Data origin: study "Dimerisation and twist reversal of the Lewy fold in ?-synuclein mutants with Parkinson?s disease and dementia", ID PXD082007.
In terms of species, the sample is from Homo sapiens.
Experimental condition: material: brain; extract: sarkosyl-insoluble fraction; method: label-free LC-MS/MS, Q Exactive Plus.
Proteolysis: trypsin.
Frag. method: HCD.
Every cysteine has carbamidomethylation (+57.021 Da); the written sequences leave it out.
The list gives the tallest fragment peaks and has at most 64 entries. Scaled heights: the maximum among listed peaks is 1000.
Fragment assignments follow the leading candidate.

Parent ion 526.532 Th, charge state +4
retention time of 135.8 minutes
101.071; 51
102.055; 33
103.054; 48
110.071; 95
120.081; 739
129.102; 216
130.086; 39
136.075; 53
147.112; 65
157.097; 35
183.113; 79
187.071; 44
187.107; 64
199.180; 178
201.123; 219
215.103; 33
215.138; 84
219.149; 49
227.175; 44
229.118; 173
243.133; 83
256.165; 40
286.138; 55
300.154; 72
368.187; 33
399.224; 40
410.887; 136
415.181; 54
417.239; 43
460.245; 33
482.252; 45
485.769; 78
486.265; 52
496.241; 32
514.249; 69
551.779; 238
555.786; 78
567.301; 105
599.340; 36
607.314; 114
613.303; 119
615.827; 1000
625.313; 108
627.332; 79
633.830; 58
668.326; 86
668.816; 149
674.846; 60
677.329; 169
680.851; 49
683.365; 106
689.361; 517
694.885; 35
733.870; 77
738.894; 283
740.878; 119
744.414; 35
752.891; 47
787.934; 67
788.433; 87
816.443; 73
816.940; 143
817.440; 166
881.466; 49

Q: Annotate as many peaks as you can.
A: 102.055 immonium E | 110.071 immonium H | 120.081 immonium F | 129.102 y(1)-H2O | 130.086 y(1)-NH3 | 136.075 immonium Y | 147.112 y(1) | 157.097 internal GV | 187.071 internal EG | 201.123 a(2) | 215.138 internal LE-CO | 229.118 b(2) | 243.133 internal LE | 256.165 internal GVV | 286.138 internal EGV | 300.154 internal LEG | 399.224 internal LEGV | 410.887 y(10)^3 | 415.181 internal DLEG | 417.239 y(7)^2 | 485.769 y(8)^2 | 567.301 y(9)^2 | 599.340 a(6) | 607.314 y(10)-NH3^2 | 615.827 y(10)^2 | 627.332 b(6) | 680.851 y(11)-NH3^2 | 689.361 y(11)^2 | 738.894 y(12)^2 | 788.433 y(13)^2 | 816.443 y(7)-NH3 | 816.940 y(14)^2 | 817.440 y(14)^2 M+1 | 881.466 y(15)^2

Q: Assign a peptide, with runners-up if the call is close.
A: LDLEGVVFPYHPRGGRYK
Estimated probability: 99%